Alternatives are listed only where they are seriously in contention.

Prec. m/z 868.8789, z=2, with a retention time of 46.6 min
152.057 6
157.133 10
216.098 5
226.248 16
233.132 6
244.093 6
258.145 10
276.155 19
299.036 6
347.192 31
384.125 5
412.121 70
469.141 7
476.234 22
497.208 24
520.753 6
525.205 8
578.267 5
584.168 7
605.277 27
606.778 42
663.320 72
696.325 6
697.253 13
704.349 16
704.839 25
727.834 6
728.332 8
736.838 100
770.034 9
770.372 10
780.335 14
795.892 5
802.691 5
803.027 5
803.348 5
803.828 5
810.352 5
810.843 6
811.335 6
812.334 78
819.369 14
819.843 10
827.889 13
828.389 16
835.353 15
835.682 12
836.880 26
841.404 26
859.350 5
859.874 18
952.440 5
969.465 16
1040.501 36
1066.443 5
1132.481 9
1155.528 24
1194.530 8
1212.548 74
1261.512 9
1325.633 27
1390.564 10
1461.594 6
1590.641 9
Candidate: IC[Trioxidation]M[Oxidation]LGDAQHVEEAEK
Conf.: probable, 90%
Molecular formula: C69H113N19O29S2
Calculated mass: 1735.7393 Da
Precursor error: +2.3 ppm
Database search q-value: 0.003
Residues the ladder does not order: none
Peaks accounted for:
152.057 6 ?
157.133 10 ?
216.098 5 ?
226.248 16 ?
233.132 6 ?
244.093 6 int GDA
258.145 10 y2-H2O
276.155 19 y2
299.036 6 int C[Trioxidation]M[Oxidation]
347.192 31 y3
384.125 5 a3
412.121 70 b3
469.141 7 int C[Trioxidation]M[Oxidation]LG
476.234 22 y4
497.208 24 a4
520.753 6 y9 2+
525.205 8 b4
578.267 5 y10 2+
584.168 7 ?
605.277 27 y5
606.778 42 y11 2+
663.320 72 y12 2+
696.325 6 ?
697.253 13 b6
704.349 16 y6
704.839 25 y13-CH4SO 2+
727.834 6 y13-H2O 2+
728.332 8 y13-H2O 2+ isotope
736.838 100 y13 2+
770.034 9 ?
770.372 10 ?
780.335 14 y14-CH4SO 2+
795.892 5 ?
802.691 5 ?
803.027 5 ?
803.348 5 ?
803.828 5 y14-NH3 2+
810.352 5 ?
810.843 6 ?
811.335 6 ?
812.334 78 y14 2+
819.369 14 ?
819.843 10 ?
827.889 13 ?
828.389 16 ?
835.353 15 ?
835.682 12 ?
836.880 26 precursor-CH4SO 2+
841.404 26 y7
859.350 5 ?
859.874 18 precursor-H2O 2+
952.440 5 y8-NH3
969.465 16 y8
1040.501 36 y9
1066.443 5 ?
1132.481 9 b10
1155.528 24 y10
1194.530 8 y11-H2O
1212.548 74 y11
1261.512 9 b11
1325.633 27 y12
1390.564 10 b12
1461.594 6 b13
1590.641 9 b14

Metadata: The sample was obtained from Arabidopsis thaliana. Conditions of this sample: strain: Col-0; genotype: wild type; material: root; treatment: abscisic acid (ABA); dose: 50 µM; time: 0 min; extract: phosphopeptide enrichment (HAMMOC). Digested with trypsin. These are HCD spectra acquired on Q Exactive.